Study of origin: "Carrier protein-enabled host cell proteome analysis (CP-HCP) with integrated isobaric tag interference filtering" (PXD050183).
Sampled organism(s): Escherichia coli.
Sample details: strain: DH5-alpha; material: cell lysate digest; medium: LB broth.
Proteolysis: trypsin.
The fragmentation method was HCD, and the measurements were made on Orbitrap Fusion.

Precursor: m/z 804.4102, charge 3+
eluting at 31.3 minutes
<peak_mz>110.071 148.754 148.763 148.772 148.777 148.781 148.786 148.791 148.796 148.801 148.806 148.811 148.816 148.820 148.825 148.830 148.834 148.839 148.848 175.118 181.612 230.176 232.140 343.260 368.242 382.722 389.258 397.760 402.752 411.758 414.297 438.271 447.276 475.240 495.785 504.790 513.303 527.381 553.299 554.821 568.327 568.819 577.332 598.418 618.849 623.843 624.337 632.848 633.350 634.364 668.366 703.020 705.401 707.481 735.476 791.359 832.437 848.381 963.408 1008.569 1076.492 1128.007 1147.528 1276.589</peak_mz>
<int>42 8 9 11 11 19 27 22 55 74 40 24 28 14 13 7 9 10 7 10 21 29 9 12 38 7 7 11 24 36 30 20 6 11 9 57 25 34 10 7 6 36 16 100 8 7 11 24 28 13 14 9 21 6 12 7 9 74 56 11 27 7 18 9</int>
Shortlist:
- (+229.16)-LAIAHSADQQALN(+0.98)GGQMGWGR (confidence 99%)
PTMs: a TMT 6/10/11-plex tag on the N-terminus and deamidation on N13 | Molecular formula: C100[13C]4H164N31[15N]O32S | Monoisotopic mass: 2410.2015 Da | Intensity explained: 56% | Cleavages seen: 17 of 20 | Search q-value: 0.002 | Protein: Chaperone SurA (surA, P0ABZ8) | Taxon: Escherichia coli | Precursor neutral mass: 2410.209 Da | Residues the ladder does not order: G15-M17, G18-W19
What each peak is:
110.071,imm H
175.118,y1
232.140,y2
343.260,b1
368.242,b5^2
402.752,b6-H2O^2
411.758,b6^2
414.297,b2
438.271,b7-H2O^2
447.276,b7^2
475.240,y4
495.785,b8-H2O^2
504.790,b8^2
527.381,b3
568.819,b9^2
598.418,b4
623.843,b10-H2O^2
624.337,b10-NH3^2
632.848,b10^2
633.350,b10^2 isotope
668.366,b11^2
707.481,a5
735.476,b5
791.359,y7
848.381,y8
963.408,y9
1008.569,b8
1076.492,y10
1147.528,y11